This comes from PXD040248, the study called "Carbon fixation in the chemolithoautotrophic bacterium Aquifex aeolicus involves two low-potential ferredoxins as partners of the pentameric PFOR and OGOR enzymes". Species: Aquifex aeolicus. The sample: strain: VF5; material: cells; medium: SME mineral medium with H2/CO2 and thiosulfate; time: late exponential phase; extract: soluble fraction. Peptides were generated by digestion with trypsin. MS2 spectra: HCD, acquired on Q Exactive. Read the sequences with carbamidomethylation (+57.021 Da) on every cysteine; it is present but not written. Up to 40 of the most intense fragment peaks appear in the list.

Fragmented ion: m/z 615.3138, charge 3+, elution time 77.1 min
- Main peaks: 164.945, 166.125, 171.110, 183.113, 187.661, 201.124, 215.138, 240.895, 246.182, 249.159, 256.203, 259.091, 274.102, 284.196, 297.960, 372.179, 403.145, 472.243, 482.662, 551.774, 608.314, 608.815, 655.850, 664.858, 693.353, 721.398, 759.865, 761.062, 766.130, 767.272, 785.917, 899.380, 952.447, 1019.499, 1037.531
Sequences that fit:
#1 SGEEIIIEERSPEEVK 0.90
Modified residues: none
Precursor error: -0.8 ppm
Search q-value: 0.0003
Species: Aquifex aeolicus
Observed mass: 1842.920 Da
Order taken from the database: S1-E3, E8-E14, V15-K16
Peak identities: y2 = 246.18; y9^2+ = 551.77; y10^2+ = 608.31; y11^2+ = 664.86; y12^2+ = 721.40; y13^2+ = 785.92; b3 = 274.10; b4 = 403.15; y11-H2O^2+ = 655.85; internal EEI = 372.18